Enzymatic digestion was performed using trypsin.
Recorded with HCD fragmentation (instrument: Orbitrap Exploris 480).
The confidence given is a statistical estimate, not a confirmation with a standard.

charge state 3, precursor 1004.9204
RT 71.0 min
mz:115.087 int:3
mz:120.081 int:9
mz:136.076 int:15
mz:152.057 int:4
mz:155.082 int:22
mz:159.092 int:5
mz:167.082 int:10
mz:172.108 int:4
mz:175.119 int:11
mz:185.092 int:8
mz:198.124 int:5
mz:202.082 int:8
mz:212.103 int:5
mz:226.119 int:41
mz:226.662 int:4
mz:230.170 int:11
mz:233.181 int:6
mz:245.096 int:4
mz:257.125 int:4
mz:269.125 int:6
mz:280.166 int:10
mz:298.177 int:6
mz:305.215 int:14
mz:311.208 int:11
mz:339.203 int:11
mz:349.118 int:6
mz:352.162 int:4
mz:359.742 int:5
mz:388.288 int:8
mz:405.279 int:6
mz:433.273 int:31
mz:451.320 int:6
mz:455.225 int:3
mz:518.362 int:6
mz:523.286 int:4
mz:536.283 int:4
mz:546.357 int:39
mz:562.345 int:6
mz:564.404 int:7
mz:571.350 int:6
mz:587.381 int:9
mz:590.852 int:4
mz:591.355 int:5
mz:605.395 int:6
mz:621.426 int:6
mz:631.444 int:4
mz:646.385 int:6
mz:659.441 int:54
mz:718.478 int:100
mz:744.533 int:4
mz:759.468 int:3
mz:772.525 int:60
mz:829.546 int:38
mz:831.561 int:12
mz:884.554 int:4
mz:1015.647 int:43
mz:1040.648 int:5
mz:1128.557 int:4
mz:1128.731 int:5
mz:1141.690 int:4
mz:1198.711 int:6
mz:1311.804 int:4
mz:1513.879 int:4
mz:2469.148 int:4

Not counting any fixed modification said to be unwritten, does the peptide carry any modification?
Modified: yes (a TMTpro tag on the N-terminus, oxidation on M14 and a TMTpro tag on K24).

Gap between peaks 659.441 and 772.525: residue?
For a gap of 113.084, the match is leucine or isoleucine (L/I), with residue mass 113.084.

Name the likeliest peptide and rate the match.
(tmtpro)-QILLGPNTGLSGGM(ox)PGALPSLPGK(tmtpro)I (99%)

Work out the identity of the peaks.
155.082  int. GP
167.082  int. PS-H2O
185.092  int. PS
202.082  int. SGG
212.103  int. PN
226.119  int. PGA
245.096  int. M(ox)P
269.125  int. GPN
280.166  int. LPS-H2O
298.177  int. LPS
305.215  tag ion
339.203  int. PGAL
349.118  int. SGGM(ox)
359.742  y4²⁺
405.279  a1
433.273  b1
518.362  a2
523.286  int. PGALPS
546.357  b2
564.404  y2
587.381  int. PGK(tmtpro)
621.426  y3
631.444  a3
659.441  b3
718.478  y4
744.533  a4
772.525  b4
829.546  b5
831.561  y5
884.554  int. PSLPGK(tmtpro)
1015.647  y7
1040.648  b7
1128.731  y8
1141.690  b8
1198.711  b9
1311.804  b10

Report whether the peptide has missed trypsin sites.
1 (after K24).

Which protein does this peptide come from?
Mitochondrial import receptor subunit TOM22 homolog (TOMM22, Q9NS69), residues 118 to 142.